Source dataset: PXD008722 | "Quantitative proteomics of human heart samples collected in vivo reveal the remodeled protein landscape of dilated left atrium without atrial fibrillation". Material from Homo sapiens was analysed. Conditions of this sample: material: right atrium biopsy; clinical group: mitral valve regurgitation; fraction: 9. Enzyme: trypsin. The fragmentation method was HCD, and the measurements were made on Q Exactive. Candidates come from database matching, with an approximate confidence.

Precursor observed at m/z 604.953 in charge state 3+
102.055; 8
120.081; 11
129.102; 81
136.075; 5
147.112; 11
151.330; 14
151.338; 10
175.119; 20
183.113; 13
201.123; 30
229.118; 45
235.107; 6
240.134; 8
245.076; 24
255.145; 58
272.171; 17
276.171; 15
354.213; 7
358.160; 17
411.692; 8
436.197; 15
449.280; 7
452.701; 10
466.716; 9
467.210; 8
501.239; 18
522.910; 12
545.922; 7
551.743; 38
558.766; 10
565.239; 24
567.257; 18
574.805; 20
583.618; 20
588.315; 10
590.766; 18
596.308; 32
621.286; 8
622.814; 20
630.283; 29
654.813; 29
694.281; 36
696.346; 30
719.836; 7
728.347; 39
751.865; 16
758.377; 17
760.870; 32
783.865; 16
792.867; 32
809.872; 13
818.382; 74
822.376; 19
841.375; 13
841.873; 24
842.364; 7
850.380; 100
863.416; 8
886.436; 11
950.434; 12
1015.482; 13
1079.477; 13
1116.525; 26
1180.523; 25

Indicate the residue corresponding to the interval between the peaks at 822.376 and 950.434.
The gap equals 128.058 and corresponds to glutamine (Q), which has a residue mass of 128.059.

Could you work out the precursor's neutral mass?
1811.837 Da = 3 × (m/z − 1.00728).

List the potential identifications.
IDEFKTEQKEENM[Oxidation]R (high)

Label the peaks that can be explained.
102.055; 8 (E immonium)
120.081; 11 (F immonium)
129.102; 81 (?)
136.075; 5 (?)
147.112; 11 (?)
151.330; 14 (?)
151.338; 10 (?)
175.119; 20 (y1)
183.113; 13 (?)
201.123; 30 (a2)
229.118; 45 (b2)
235.107; 6 (?)
240.134; 8 (?)
245.076; 24 (int(DE))
255.145; 58 (?)
272.171; 17 (?)
276.171; 15 (int(FK))
354.213; 7 (?)
358.160; 17 (b3)
411.692; 8 (y6^2)
436.197; 15 (y3)
449.280; 7 (?)
452.701; 10 (?)
466.716; 9 (y7-18^2)
467.210; 8 (y7-17^2)
501.239; 18 (y4-64)
522.910; 12 (?)
545.922; 7 (?)
551.743; 38 (?)
558.766; 10 (y9-64^2)
565.239; 24 (y4)
567.257; 18 (y13^3)
574.805; 20 (?)
583.618; 20 (p-64^3)
588.315; 10 (?)
590.766; 18 (y9^2)
596.308; 32 (?)
621.286; 8 (?)
622.814; 20 (y10-64^2)
630.283; 29 (y5-64)
654.813; 29 (y10^2)
694.281; 36 (y5)
696.346; 30 (y11-64^2)
719.836; 7 (y11-17^2)
728.347; 39 (y11^2)
751.865; 16 (?)
758.377; 17 (y6-64)
760.870; 32 (y12-64^2)
783.865; 16 (y12-18^2)
792.867; 32 (y12^2)
809.872; 13 (?)
818.382; 74 (y13-64^2)
822.376; 19 (y6)
841.375; 13 (y13-18^2)
841.873; 24 (y13-17^2)
842.364; 7 (?)
850.380; 100 (y13^2)
863.416; 8 (b7)
886.436; 11 (y7-64)
950.434; 12 (y7)
1015.482; 13 (y8-64)
1079.477; 13 (y8)
1116.525; 26 (y9-64)
1180.523; 25 (y9)